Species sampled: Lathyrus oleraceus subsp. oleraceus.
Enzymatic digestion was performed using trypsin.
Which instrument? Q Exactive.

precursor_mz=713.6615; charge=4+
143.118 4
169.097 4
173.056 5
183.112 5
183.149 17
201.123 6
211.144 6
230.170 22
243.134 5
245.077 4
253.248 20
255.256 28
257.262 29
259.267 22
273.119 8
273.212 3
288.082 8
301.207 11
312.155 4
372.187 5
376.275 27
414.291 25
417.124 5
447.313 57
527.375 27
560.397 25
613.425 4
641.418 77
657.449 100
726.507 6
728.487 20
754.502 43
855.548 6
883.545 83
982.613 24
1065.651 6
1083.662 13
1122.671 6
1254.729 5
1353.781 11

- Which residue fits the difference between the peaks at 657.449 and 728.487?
  Observed 71.038, residue mass 71.037, matched to alanine (A).

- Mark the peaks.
  y1 376.28, y2 447.31, y3 560.40, y4 657.45, y5 728.49, b1 301.21, b2 414.29, b3 527.38, b4 641.42, b5 754.50, b6 883.55, b7 982.61, b8 1083.66, b10 1254.73, b11 1353.78, b8-H2O 1065.65, b9-H2O 1122.67, a1 273.21, a4 613.43, a5 726.51, a6 855.55, AP internal 169.10, DG internal 173.06, VT-H2O internal 183.11, PL-CO internal 183.15, VT internal 201.12, PL internal 211.14, LE internal 243.13, DE internal 245.08, TGN internal 273.12, DGD internal 288.08, VTGN internal 372.19, DGDE internal 417.12, tag ion 230.17

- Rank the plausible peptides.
  [TMT6plex]-ALLNLEVTGNVAGIDGDEIAPLAK[TMT6plex] (0.99)

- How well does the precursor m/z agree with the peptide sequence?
  A theoretical m/z of 713.6600 puts the error at +2.1 ppm.

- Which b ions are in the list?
  b1, b2, b3, b4, b5, b6, b7, b8, b10 and b11.

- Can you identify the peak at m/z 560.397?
  The ion observed at m/z 560.397 is y3. It represents the last 3 residues (LAK), charge 1+.

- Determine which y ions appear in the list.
  y1, y2, y3, y4 and y5.